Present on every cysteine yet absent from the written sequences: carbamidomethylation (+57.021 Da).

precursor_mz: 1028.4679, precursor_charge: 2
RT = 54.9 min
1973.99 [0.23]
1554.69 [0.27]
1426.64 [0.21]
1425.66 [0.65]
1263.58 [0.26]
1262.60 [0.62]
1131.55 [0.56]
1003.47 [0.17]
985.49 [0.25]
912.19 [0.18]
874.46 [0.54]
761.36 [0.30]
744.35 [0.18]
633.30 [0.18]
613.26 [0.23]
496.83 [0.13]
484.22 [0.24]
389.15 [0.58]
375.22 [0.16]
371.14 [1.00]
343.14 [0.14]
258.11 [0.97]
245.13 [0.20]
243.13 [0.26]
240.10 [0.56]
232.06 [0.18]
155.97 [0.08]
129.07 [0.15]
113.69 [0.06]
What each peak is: {"y3 +DLK": 375.22, "y5 +EE": 633.30, "y6 +Q": 761.36, "y7 +L": 874.46, "y9 +EQ": 1131.55, "y10 +M": 1262.60, "y11 +Y": 1425.66, "y12 +E": 1554.69, "b2 +EQ": 258.11, "b3 +M": 389.15, "y6-NH3": 744.35, "y8-NH3": 985.49, "b2-H2O": 240.10, "b3-H2O": 371.14, "b4-H2O": 484.22, "b5-H2O": 613.26, "LE internal": 243.13, "ML internal": 245.13}
Top hit: EQMLEYMEQLQEEDLK (confident, 99%)
Precursor error: +1.7 ppm | Protein: Cilia- and flagella-associated protein 45 (CFAP45, Q9UL16) | Residues: 284-299 | Species: Homo sapiens

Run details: The biological material was derived from Homo sapiens. For digestion, trypsin was used. How were the ions fragmented? By HCD.